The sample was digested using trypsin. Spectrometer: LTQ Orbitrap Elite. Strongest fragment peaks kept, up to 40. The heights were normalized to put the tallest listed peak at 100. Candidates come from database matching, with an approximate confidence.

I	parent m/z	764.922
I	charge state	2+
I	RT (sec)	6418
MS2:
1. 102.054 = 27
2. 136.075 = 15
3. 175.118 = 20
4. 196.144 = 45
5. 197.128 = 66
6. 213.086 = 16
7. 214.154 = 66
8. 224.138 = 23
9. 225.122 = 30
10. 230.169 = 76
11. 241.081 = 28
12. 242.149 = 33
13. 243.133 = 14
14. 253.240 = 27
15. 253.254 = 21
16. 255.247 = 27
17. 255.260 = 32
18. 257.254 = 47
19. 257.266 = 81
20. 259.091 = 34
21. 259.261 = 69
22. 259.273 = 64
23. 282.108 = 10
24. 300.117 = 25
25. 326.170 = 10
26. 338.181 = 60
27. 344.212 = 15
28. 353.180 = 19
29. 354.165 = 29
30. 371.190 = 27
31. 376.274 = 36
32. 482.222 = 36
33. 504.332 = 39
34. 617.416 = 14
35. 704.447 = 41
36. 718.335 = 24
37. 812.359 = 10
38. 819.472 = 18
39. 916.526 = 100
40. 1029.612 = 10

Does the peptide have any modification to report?
The answer is yes: a TMT 6/10/11-plex tag on K11.

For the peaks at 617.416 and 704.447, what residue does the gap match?
The gap comes to 87.031. The residue that fits is serine (S), residue mass 87.032.

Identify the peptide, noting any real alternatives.
QLEEIPDSLQK(+229.16)
Est. probability: 0.99
Alternatives: none

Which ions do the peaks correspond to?
916.53 y6 | 230.17 whole tag | 214.15 a2 | 704.45 y4 | 504.33 y2 | 376.27 y1 | 482.22 b4-18 | 242.15 b2 | 225.12 b2-17 | 354.17 b3-17 | 102.05 imm. E | 371.19 b3 | 300.12 PDS internal | 224.14 b2-18 | 353.18 b3-18 | 819.47 y5 | 617.42 y3 | 282.11 PDS-18 internal | 326.17 IPD internal | 1029.61 y7

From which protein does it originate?
Vitellogenin (MGAL_10B083961, A0A8B6F3S5), residues 1416 to 1426.

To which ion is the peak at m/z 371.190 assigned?
The ion at m/z 371.190 is b3, corresponding to the first 3 residues (QLE), charge 1+.

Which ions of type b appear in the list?
b2 and b3.